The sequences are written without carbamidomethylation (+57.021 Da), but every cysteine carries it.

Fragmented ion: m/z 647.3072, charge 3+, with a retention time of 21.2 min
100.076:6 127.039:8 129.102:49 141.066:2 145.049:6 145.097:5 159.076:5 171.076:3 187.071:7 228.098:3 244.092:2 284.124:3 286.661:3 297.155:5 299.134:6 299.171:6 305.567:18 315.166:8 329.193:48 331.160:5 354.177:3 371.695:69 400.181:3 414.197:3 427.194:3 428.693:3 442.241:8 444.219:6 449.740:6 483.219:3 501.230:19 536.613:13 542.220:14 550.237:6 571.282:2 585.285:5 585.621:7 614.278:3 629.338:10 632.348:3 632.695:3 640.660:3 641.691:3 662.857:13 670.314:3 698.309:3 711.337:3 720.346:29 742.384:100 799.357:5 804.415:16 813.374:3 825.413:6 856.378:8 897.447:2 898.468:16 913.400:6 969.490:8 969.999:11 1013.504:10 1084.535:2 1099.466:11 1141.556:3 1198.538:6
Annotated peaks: 329.193 (y3 +GPR), 444.219 (y4 +D), 286.661 (y5++ +K), 629.338 (y6 +G), 742.384 (y7 +P[Oxidation]), 371.695 (y7++), 898.468 (y9 +GV), 449.740 (y9++), 1013.504 (y10 +D), 1084.535 (y11 +A), 1141.556 (y12 +G), 571.282 (y12++), 720.346 (y16++), 813.374 (y18++ +GE), 585.285 (y19+++ +K), 187.071 (b2 +GE), 315.166 (b3 +K), 501.230 (b5 +GE), 614.278 (b6 +P[Oxidation]), 799.357 (b9 +GGA), 400.181 (b9++), 856.378 (b10 +G), 428.693 (b10++), 1099.466 (b13 +ADG), 550.237 (b13++), 1198.538 (b14 +V), 427.194 (y4-NH3), 711.337 (y16-H2O++), 297.155 (b3-H2O), 354.177 (b4-H2O), 483.219 (b5-H2O), 159.076 (a2), 171.076 (internal P[Oxidation]G), 228.098 (internal P[Oxidation]GG), 244.092 (internal GAD), 299.134 (internal P[Oxidation]GGA), 299.171 (internal P[Oxidation]GK), 414.197 (internal P[Oxidation]GKD), 585.621 (y19+++ M+1)
Hits: {"GEKGEP[Oxidation]GGAGADGVP[Oxidation]GKDGPR": "90%"}
Formula: C78H126N26O32
Mass error: -1.7 ppm
Share of listed intensity explained: 67%
Backbone bonds with an ion: 14 of 20
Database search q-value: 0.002
Taxon: Mus musculus
Neutral mass: 1938.900 Da

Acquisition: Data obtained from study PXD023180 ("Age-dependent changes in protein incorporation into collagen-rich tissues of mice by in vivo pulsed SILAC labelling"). In terms of species, the sample is from Mus musculus. Bone/cartilage: DTT/IAA, 4 M GuHCl, trypsin; plasma and cryomilled skin: urea/SDS extraction, methanol/chloroform precipitation, trypsin; C18 SPE. Nano-LC (50 cm EASY-Spray, 60 min gradient) on Orbitrap Fusion Lumos or Q Exactive HF. Sample details: treatment: pulsed SILAC heavy lysine diet. Proteins were proteolysed with trypsin. Which fragmentation method? HCD.